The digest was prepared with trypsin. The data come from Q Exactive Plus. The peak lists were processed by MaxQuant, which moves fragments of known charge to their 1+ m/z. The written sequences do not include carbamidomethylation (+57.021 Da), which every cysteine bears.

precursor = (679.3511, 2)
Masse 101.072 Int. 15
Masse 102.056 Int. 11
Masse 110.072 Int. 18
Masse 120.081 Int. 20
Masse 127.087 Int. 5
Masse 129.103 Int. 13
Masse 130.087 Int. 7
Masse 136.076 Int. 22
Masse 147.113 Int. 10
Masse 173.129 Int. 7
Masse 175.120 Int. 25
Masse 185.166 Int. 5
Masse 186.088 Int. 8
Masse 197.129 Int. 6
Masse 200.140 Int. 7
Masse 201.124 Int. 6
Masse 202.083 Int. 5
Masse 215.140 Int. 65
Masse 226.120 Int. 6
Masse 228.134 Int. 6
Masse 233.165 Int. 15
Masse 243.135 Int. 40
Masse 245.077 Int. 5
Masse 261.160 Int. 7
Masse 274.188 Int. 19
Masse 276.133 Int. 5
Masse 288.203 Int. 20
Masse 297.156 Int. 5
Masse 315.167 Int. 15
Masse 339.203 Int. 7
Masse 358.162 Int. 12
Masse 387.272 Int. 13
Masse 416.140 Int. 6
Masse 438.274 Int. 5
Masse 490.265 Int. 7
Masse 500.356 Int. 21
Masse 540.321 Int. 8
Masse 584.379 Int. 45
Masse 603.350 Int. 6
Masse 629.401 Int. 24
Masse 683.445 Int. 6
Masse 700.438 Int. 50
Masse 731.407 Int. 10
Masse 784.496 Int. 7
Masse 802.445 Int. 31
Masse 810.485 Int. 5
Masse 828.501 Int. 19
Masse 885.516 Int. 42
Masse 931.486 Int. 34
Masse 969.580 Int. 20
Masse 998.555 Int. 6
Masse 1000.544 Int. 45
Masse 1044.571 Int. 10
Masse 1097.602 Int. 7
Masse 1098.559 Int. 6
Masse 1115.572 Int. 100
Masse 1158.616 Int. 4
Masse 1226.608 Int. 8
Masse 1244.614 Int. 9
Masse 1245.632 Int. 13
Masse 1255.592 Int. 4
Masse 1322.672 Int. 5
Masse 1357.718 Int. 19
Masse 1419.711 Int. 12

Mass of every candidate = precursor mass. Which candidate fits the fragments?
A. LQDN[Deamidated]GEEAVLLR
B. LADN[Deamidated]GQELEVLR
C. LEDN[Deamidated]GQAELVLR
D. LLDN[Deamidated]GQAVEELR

C
b and y ion matches: 5 for A, 5 for B, 13 for C and 3 for D.

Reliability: 99%
Ion assignments:
mz,ion
175.120,y1 +R
288.203,y2 +L
387.272,y3 +V
500.356,y4 +L
629.401,y5 +E
700.438,y6 +A
828.501,y7 +Q
885.516,y8 +G
1000.544,y9 +N[Deamidated]
1115.572,y10 +D
1244.614,y11 +E
243.135,b2 +LE
358.162,b3 +D
810.485,y7-H2O
1226.608,y11-H2O
215.140,a2
186.088,int(GQ)
245.077,int(ED)
416.140,int(DN[Deamidated]GQ)
101.072,immonium Q
102.056,immonium E